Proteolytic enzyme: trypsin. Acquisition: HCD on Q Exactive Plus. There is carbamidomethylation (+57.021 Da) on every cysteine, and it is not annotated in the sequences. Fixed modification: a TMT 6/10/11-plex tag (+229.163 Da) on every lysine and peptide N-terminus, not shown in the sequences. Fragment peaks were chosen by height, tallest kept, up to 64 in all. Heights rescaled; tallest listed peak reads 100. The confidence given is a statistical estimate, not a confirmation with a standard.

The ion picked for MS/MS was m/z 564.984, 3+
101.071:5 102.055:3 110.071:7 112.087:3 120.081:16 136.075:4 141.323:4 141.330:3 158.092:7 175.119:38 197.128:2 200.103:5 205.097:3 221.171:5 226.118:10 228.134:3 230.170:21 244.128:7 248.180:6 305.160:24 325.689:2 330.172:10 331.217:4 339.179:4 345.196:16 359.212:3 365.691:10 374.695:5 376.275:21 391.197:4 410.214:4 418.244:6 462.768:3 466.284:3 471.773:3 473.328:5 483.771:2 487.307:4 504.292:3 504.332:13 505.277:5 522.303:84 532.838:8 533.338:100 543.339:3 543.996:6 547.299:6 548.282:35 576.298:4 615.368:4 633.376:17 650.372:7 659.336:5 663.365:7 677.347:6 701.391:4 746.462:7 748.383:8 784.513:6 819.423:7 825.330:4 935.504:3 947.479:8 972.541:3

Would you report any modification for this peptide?
No modifications to list.

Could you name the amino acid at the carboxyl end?
Lysine, written K.

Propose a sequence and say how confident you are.
SMQTAAQIEQK
P(correct): 99%

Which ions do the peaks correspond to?
y1+ at 376.275, y2+ at 504.332, y3+ at 633.376, y4+ at 746.462, b3+ at 576.298, b4+ at 677.347, b5+ at 748.383, b6+ at 819.423, b7+ at 947.479, y2-NH3+ at 487.307, y3-H2O+ at 615.368, b4-H2O+ at 659.336, imm(Q) at 101.071, imm(E) at 102.055, intact tag at 230.170